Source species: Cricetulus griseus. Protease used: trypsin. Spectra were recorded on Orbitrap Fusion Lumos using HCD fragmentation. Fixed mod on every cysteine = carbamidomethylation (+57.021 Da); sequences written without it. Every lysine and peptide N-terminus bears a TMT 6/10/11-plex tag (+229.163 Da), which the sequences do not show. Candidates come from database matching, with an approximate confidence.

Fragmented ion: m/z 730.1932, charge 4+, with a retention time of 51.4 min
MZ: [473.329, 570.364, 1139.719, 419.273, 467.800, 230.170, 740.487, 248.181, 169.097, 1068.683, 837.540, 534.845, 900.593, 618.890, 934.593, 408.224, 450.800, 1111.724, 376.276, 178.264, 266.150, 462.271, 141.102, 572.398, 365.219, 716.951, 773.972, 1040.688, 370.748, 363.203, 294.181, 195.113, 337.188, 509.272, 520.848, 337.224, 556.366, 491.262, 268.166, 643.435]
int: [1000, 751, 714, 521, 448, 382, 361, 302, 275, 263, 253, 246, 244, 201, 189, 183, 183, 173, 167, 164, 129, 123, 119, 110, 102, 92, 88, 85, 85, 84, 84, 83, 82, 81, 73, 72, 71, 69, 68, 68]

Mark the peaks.
y1 376.276
y2 473.329
y3 572.398
y4 643.435
y5 740.487
y5++ 370.748
y6 837.540
y6++ 419.273
y7 934.593
y7++ 467.800
b4 900.593
b4++ 450.800
b6 1068.683
b6++ 534.845
b7 1139.719
b7++ 570.364
b8++ 618.890
b10++ 716.951
b11++ 773.972
a6 1040.688
a7 1111.724
int(PA-CO) 141.102
int(PA) 169.097
int(PP) 195.113
int(APP) 266.150
int(PAV) 268.166
int(PPV) 294.181
int(PAAP) 337.188
int(PAPP) 363.203
int(APPV) 365.219
int(PPVN) 408.224
int(PPPAV) 462.271
int(PPVNT) 509.272
tag ion 230.170

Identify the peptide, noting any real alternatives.
#1 LKAEPAAPPVNTPAPAPPPAVPK 99%

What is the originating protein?
Protein PRRC2A isoform X2 (Prrc2a, A0A9J7F0M1), residues 502 to 524 (other genes whose proteins hold it: 2).

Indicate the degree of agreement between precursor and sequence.
That is an error of +0.9 ppm, since the calculated m/z is 730.1925.

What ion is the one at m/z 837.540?
The ion at m/z 837.540 is y6, corresponding to the last 6 residues (PPAVPK), charge 1+.

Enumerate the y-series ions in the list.
y1, y2, y3, y4, y5, y6 and y7.